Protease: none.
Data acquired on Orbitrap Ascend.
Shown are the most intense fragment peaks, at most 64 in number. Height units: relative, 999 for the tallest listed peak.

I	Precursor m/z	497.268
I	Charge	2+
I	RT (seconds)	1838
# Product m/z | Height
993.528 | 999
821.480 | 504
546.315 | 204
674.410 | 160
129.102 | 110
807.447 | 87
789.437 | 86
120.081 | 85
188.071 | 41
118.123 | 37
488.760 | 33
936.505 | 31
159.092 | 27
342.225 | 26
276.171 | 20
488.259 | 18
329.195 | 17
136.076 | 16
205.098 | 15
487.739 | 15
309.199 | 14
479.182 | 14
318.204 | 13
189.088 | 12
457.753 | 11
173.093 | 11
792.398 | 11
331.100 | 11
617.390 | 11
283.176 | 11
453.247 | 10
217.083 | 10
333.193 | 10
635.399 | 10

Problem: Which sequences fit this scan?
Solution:
- GDFKGRKW	0.99

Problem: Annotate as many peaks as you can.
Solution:
- y1, 205.098
- y2, 333.193
- y4, 546.315
- y5, 674.410
- y6, 821.480
- y7, 936.505
- b7, 789.437
- y5-NH3(2+), 329.195
- precursor-H2O(2+), 488.259
- precursor, 993.528
- int FK, 276.171
- int KGR, 342.225
- imm. F, 120.081
- imm. W, 159.092

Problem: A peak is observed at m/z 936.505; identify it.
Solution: At m/z 936.505: y7, corresponding to the last 7 residues (DFKGRKW), charge 1+.

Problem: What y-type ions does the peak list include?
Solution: y1, y2, y4, y5, y6 and y7.

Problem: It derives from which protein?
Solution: Transmembrane protein 209 (TMEM209, Q96SK2), residues 432 to 439.

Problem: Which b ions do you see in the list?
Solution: b7.